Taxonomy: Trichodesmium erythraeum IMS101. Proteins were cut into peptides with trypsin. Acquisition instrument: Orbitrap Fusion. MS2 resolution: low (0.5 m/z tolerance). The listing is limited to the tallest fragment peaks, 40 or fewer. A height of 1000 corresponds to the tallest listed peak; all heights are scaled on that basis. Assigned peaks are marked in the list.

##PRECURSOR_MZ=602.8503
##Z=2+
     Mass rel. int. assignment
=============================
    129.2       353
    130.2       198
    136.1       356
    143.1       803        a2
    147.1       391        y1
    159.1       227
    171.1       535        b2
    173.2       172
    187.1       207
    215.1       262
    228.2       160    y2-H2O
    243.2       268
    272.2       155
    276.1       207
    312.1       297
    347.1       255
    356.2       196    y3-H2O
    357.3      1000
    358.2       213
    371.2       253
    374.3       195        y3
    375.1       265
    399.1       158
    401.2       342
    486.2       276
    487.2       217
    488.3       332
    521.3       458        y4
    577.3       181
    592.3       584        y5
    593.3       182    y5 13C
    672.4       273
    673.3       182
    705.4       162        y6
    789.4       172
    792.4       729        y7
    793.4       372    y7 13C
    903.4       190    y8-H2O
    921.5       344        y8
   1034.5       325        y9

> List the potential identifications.
AVLESIAFQVK (high)

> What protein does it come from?
Glycerol kinase (glpK, Q10Y19), residues 385 to 395.

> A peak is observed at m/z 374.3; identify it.
m/z: 374.3 | Ion: y3 | Description: the last 3 residues (QVK), charge 1+

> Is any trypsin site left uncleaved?
Zero.